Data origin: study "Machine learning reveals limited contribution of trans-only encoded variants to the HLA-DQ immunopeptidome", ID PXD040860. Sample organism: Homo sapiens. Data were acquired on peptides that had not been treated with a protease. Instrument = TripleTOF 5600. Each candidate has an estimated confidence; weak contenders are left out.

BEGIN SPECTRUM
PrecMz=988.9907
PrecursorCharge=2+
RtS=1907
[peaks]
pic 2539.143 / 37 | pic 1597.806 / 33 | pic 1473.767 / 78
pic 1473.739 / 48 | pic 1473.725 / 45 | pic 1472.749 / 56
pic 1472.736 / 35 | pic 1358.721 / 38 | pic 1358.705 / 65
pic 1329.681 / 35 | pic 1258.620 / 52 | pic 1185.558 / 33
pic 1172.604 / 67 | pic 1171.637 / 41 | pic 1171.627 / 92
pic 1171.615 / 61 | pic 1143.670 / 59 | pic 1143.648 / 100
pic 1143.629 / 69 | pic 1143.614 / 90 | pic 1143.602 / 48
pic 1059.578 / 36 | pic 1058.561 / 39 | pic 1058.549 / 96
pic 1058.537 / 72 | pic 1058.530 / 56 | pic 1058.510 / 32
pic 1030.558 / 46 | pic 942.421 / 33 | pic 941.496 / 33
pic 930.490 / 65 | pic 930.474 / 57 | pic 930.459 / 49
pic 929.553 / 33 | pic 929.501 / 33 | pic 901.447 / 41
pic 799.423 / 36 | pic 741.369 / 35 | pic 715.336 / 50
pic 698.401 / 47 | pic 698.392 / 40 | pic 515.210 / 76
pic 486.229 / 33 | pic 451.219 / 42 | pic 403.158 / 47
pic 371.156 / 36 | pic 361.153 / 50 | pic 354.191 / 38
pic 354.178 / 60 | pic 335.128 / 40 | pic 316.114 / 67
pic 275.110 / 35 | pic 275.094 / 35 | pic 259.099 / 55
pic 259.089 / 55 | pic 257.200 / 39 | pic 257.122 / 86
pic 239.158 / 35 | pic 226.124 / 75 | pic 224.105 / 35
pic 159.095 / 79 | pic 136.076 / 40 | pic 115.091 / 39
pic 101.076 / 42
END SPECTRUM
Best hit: VDDRLVTMQIWDTAGQE (fairly high)
Molecular formula: C84H133N23O30S | Precursor error: +18.2 ppm | Explained intensity: 23% | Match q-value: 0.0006 | Measured neutral mass: 1975.967 Da
Fragment assignments: y2-NH3 259.09; y3-NH3 316.11; b4 486.23; b6 698.39; b7 799.42; y16-H2O^2+ 930.46; b8 930.47; b9 1058.53; a10 1143.61; b10 1171.62; b10 M+1 1172.60; b12 1472.74; y13-H2O 1473.73; b12 M+1 1473.74